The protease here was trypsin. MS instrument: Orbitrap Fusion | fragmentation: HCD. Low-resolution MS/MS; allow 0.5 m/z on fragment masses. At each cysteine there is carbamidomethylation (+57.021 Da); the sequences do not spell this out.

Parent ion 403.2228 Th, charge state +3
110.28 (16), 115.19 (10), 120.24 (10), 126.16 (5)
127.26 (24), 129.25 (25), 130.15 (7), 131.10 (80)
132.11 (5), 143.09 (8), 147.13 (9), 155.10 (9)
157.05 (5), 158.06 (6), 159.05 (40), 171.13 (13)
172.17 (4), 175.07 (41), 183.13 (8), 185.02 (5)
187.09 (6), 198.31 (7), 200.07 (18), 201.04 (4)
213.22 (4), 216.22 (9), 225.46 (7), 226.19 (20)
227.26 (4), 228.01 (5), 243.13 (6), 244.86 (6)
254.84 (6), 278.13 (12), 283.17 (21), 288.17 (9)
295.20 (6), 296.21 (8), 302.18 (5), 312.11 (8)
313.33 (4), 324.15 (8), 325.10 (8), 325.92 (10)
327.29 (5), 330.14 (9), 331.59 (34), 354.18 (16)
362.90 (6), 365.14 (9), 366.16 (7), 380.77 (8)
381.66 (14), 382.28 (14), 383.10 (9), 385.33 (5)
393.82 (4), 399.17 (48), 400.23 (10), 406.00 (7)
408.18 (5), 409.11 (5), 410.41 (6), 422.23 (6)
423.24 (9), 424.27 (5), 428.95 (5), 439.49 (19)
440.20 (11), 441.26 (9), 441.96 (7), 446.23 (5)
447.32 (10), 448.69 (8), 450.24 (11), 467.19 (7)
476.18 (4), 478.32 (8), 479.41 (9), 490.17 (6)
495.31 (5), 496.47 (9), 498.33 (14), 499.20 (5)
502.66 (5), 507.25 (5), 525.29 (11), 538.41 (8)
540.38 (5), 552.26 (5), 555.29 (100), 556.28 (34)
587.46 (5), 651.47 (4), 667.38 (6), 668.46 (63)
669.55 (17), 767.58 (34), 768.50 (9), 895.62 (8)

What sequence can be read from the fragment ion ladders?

Charge 3+ and m/z 403.2228 put the neutral mass of the precursor at 1206.647 Da.

Starting from water plus a proton (19.018), the y series reads from the C-terminus:
y1 175.07: +156.05 = R
y2 312.11: +137.04 = H
y3 399.17: +87.06 = S
y4 498.33: +99.16 = V
y5 555.29: +56.96 = G
y6 668.46: +113.17 = L/I
y7 767.58: +99.12 = V
y8 895.62: +128.04 = K/Q
The last y ion falls 312.03 short of MH+, which corresponds to tentatively R + R

b ladder from the N-terminus, baseline proton = 1.007:
b2 159.05: +158.04 = a mass that would fit A + S, or G + T
b3 216.22: +57.17 = G
b? 540.38: +324.16 = unidentified residues

Joining the ladders at b 216.22 and y 895.62: 96.82 = P

Together the steps give <158.04>GP(K/Q)VLGVSHR, with each open stretch written as its mass. Mass does not tell L from I, so L stands for either.

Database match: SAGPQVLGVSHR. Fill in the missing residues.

SA weighs 158.069, for the gap of 158.04.
Peptide mass: 1206.647 Da (calculated).

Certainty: high
Ions assigned: 131.10: a2; 158.06: y1-NH3; 159.05: b2; 175.07: y1; 200.07: y3^2+; 216.22: b3; 278.13: y5^2+; 312.11: y2; 331.59: y9^3+; 399.17: y3; 400.23: y3 isotope; 423.24: b5-H2O; 448.69: b10^2+ or y8^2+; 498.33: y4; 499.20: y4 isotope; 525.29: y10^2+; 540.38: b6; 555.29: y5; 556.28: y5 isotope; 668.46: y6; 669.55: y6 isotope; 767.58: y7; 768.50: y7 isotope; 895.62: y8